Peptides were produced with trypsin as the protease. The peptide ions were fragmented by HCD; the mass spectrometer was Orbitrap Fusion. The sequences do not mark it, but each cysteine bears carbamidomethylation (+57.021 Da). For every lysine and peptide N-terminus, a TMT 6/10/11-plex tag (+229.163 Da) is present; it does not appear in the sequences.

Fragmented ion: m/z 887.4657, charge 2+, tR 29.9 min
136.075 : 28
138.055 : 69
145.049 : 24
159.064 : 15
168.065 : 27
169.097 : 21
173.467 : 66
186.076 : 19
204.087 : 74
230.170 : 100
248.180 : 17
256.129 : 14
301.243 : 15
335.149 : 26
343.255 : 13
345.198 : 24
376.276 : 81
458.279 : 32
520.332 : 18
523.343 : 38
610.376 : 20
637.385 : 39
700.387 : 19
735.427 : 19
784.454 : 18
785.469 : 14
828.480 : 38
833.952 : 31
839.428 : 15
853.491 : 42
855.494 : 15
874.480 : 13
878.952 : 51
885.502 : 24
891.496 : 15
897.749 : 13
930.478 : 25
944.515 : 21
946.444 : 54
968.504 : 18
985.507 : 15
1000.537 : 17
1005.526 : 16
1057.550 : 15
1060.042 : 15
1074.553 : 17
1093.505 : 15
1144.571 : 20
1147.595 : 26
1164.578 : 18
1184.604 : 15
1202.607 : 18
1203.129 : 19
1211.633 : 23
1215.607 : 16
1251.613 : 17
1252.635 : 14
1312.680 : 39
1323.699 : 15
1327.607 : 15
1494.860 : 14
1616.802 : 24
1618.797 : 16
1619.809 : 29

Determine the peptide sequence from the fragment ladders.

For the precursor at m/z 887.4657 in charge state 2+, the neutral mass is 1772.917 Da.

We read the y series from the C-terminus, starting from water plus a proton (19.018):
y1 376.276: +357.258 = K(+229.16)
y2 523.343: +147.067 = F
y3 610.376: +87.033 = S
y5 828.480: +218.104 = a gap (could be A + F, in either order)
y7 1074.553: +246.073 = a gap (could be D + M, in either order)
y8 1202.607: +128.054 = Q
Gap from the last y ion to MH+: 571.32 = unidentified residues

Take a proton (1.007) as the start and read the b series from the N-terminus:
b1 345.198: +344.191 = D with the terminal +229.16
b2 458.279: +113.081 = L/I
b4 700.387: +242.108 = a gap (could be E + L/I, or N + Q, in either order)
b6 946.444: +246.057 = a gap (could be D + M, in either order)
b7 1093.505: +147.061 = F

The complement of y 1202.607 lies 114.05 from b 458.279: N
The complement of y 610.376 lies 71.05 from b 1093.505: A

What the steps support is DLNQ[gap 246.057]FASFK; they leave the rest open. Leu and Ile weigh the same, so both are written L.

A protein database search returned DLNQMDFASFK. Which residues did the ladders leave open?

MD accounts for the 246.057 gap (calc. 246.067).
The peptide's calculated mass is 1772.917 Da.

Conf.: very high, 99%
Fragment ions: whole tag at 230.170, y(1) at 376.276, b(6) at 946.444, precursor-NH3++ at 878.952, y(2) at 523.343, y(5) at 828.480, b(2) at 458.279, b(1) at 345.198, y(3) at 610.376, b(4) at 700.387, y(8) at 1202.607, b(8) at 1164.578, y(7) at 1074.553, b(7) at 1093.505, y(8)-H2O at 1184.604